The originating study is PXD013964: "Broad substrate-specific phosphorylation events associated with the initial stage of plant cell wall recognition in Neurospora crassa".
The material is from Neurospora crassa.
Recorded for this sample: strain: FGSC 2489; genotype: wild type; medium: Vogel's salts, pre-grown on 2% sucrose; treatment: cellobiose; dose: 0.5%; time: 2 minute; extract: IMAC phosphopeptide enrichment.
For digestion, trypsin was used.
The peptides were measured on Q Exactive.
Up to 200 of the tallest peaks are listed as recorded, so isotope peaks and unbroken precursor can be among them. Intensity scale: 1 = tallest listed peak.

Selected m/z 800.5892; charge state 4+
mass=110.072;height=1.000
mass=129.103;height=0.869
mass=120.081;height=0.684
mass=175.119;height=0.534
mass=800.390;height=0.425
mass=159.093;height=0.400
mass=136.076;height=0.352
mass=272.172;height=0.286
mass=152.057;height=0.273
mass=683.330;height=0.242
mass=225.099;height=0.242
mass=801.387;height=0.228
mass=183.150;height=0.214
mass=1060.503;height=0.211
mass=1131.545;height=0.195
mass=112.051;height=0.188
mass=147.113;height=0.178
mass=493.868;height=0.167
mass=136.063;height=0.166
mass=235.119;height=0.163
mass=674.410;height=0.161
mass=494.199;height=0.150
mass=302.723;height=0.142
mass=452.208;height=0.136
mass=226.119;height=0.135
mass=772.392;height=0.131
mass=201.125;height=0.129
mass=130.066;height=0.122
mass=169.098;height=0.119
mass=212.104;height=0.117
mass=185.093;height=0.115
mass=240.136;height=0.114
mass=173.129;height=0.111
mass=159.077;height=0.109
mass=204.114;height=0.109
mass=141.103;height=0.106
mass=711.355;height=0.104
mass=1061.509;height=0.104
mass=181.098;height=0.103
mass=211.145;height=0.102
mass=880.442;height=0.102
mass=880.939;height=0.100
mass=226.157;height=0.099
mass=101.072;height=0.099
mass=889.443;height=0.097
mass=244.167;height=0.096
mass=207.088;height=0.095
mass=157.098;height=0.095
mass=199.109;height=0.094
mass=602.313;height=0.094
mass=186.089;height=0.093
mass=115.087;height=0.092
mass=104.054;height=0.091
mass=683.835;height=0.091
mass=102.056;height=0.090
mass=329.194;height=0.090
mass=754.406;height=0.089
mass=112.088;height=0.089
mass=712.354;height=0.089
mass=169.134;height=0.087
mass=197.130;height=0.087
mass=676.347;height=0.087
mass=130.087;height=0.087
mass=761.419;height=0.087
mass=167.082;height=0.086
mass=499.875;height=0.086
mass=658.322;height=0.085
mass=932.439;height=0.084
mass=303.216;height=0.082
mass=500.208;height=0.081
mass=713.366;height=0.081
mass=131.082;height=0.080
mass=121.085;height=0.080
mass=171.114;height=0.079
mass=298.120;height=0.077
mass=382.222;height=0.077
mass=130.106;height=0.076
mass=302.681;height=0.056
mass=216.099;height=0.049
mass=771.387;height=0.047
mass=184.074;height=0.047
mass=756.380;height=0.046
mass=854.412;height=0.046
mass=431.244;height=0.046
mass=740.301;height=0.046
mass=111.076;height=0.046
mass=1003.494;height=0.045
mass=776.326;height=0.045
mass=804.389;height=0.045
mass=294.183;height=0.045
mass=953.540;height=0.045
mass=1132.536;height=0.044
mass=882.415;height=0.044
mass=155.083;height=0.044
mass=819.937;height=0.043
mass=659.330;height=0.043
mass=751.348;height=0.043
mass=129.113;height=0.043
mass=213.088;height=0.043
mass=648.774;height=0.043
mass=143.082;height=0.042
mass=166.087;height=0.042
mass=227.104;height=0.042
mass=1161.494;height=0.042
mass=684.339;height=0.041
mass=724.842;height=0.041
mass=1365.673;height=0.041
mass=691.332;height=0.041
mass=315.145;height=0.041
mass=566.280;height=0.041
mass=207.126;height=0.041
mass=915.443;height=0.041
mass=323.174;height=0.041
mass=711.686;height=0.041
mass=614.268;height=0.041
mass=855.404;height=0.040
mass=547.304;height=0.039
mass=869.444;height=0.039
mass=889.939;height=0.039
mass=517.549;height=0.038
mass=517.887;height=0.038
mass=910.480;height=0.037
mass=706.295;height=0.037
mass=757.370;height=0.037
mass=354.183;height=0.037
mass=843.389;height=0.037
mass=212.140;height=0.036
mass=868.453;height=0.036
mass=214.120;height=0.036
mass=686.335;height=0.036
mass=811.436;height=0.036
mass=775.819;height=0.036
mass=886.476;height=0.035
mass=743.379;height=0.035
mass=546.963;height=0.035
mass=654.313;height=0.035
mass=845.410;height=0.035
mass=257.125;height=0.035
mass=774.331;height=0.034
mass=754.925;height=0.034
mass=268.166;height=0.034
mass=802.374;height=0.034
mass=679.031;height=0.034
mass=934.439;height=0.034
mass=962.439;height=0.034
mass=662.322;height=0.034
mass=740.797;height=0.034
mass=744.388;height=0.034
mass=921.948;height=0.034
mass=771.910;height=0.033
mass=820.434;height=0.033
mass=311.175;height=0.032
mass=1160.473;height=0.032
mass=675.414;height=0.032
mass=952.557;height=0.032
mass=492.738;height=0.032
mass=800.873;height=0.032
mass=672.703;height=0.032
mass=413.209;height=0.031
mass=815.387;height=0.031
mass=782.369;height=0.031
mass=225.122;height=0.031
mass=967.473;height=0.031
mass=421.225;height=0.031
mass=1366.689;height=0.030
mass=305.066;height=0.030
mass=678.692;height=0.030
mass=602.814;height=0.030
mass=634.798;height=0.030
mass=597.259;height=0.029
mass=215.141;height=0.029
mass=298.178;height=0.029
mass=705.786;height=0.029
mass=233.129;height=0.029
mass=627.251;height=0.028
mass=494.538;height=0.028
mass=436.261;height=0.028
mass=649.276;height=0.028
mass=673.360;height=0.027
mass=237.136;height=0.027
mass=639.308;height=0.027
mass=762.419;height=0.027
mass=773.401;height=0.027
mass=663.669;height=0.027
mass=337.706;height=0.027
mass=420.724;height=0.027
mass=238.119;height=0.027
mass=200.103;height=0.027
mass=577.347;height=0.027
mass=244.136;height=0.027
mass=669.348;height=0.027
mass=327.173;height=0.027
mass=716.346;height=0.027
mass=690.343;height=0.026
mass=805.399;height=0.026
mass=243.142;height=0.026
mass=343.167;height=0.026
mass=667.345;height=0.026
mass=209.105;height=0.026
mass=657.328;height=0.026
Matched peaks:
y1: 175.119
y2: 303.216
y6: 804.389
y7: 932.439
y8: 1003.494
y9: 1060.503
y10: 1131.545
y10++: 566.280
y11++: 634.798
y12: 1365.673
y12++: 683.330
b2: 315.145
b3: 452.208
y5-H2O: 657.328
y5-NH3: 658.322
y13-H3PO4++: 724.842
y16-H3PO4++: 880.442
b2-NH3: 298.120
int AGA: 200.103
int GAQ: 257.125
imm Q: 101.072
imm E: 102.056
imm M: 104.054
imm H: 110.072
imm R-NH3: 112.088
imm R: 129.113
imm W: 159.093
imm H iso1: 111.076
y5-NH3 iso1: 659.330
y12++ iso1: 683.835
y12++ iso2: 684.339
y6 iso1: 805.399
y16-H3PO4++ iso1: 880.939
y9 iso1: 1061.509
Interpretation: WQHSPDGMVHS[Phospho]PTLT[Phospho]PHAGAQEEENKR
Chance of being right: 40%
Next best: WQHS[Phospho]PDGMVHSPTLT[Phospho]PHAGAQEEENKR (confidence 25%); WQHS[Phospho]PDGMVHS[Phospho]PTLTPHAGAQEEENKR (confidence 15%)
The doubt is over which residue is modified.
Protein: Glycerophosphocholine acyltransferase 1 (NCU01324, V5IN04); Location: 473-499; Species: Neurospora crassa